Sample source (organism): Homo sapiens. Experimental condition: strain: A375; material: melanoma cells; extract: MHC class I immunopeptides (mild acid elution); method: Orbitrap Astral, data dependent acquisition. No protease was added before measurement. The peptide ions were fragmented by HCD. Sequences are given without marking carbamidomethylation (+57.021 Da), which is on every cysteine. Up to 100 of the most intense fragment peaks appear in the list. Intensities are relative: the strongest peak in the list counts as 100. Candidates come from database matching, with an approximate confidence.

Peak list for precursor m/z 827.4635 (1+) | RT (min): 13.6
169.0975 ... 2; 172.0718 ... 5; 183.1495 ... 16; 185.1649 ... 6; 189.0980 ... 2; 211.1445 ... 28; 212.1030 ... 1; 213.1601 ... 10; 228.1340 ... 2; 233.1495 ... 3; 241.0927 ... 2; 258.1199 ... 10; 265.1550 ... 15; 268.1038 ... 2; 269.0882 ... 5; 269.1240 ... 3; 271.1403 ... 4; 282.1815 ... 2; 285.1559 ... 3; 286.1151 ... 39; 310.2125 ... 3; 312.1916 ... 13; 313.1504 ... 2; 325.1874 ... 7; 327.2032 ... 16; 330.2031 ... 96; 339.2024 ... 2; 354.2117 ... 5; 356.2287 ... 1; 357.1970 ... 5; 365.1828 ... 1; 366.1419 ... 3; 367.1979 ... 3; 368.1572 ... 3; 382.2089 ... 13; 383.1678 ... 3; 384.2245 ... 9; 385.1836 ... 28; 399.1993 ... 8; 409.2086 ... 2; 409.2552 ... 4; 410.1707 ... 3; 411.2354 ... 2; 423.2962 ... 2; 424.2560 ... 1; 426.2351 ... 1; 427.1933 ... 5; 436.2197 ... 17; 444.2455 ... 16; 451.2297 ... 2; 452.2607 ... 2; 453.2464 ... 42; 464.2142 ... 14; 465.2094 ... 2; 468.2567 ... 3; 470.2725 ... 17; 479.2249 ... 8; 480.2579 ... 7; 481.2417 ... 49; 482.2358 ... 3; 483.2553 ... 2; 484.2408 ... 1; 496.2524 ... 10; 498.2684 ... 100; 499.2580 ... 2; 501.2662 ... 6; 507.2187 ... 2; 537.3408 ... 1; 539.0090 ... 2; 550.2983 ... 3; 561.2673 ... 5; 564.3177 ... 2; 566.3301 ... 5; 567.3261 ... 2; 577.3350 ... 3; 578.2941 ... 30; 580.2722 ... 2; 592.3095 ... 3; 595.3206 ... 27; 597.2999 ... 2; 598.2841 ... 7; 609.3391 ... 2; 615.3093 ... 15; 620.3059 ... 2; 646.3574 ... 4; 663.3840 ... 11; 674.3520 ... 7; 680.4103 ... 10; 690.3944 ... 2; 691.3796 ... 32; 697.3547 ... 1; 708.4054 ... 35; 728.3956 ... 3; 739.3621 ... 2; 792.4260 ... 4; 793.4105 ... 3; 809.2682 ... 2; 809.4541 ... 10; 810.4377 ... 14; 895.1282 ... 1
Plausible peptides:
* VINGNPIT (confidence 99%)
Theoretical neutral mass: 826.4549 Da; Precursor error: +1.6 ppm; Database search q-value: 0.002; Source protein: Glyceraldehyde-3-phosphate dehydrogenase (GAPDH, P04406); Residues: 68-75; Organism: Homo sapiens; Measured neutral mass: 826.456 Da
Ion assignments: 498.2684 = b5, 330.2031 = y3, 481.2417 = b5-NH3, 286.1151 = int. NGN, 708.4054 = b7, 691.3796 = b7-NH3, 578.2941 = b6-NH3, 211.1445 = int. PI, 595.3206 = b6, 470.2725 = a5, 327.2032 = b3, 444.2455 = y4, 183.1495 = int. PI-CO, 615.3093 = y6, 810.4377 = parent-NH3, 382.2089 = int. GNPI, 312.1916 = y3-H2O, 213.1601 = b2, 809.4541 = parent-H2O, 680.4103 = a7, 384.2245 = b4, 399.1993 = int. INGN, 598.2841 = y6-NH3, 480.2579 = b5-H2O, 325.1874 = int. NPI, 185.1649 = a2, 501.2662 = y5, 172.0718 = int. NG, 383.1678 = int. NGNP, 285.1559 = int. ING, 728.3956 = y7, 367.1979 = b4-NH3, 269.1240 = int. GNP, 233.1495 = y2, 597.2999 = y6-H2O, 690.3944 = b7-H2O, 567.3261 = a6, 228.1340 = int. IN, 483.2553 = y5-H2O, 426.2351 = y4-H2O, 212.1030 = int. NP, 484.2408 = y5-NH3, 356.2287 = a4